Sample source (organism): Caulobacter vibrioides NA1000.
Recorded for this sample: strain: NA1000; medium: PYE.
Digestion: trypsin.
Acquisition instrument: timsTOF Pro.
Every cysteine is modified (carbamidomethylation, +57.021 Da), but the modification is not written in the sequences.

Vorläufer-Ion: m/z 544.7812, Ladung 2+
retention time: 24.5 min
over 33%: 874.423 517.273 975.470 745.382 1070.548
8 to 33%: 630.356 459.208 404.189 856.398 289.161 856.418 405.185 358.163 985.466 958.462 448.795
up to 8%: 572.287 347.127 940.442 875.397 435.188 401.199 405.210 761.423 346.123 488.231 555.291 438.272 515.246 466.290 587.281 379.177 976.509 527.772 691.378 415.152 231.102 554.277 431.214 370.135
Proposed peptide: LTQ(+0.98)DLIDNR, near certain, 99%
Monoisotopic mass: 1087.5510 Da; Mass error: -2.9 ppm; Matched intensity: 68%; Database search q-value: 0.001; Source protein: TonB dependent receptor (CCNA_02743, A0A0H3C9W4); Protein positions: 271-279; Protein's organism: Caulobacter vibrioides; Precursor neutral mass: 1087.548 Da; Stretches of unproven order: N8-R9
Fragment assignments: 289.161 [y2], 346.123 [internal TQ(+0.98)D], 358.163 [internal Q(+0.98)DL], 404.189 [y3], 431.214 [a4], 459.208 [b4], 517.273 [y4], 554.277 [b5-18], 572.287 [b5], 630.356 [y5], 745.382 [y6], 856.418 [y7-18], 874.423 [y7], 975.470 [y8]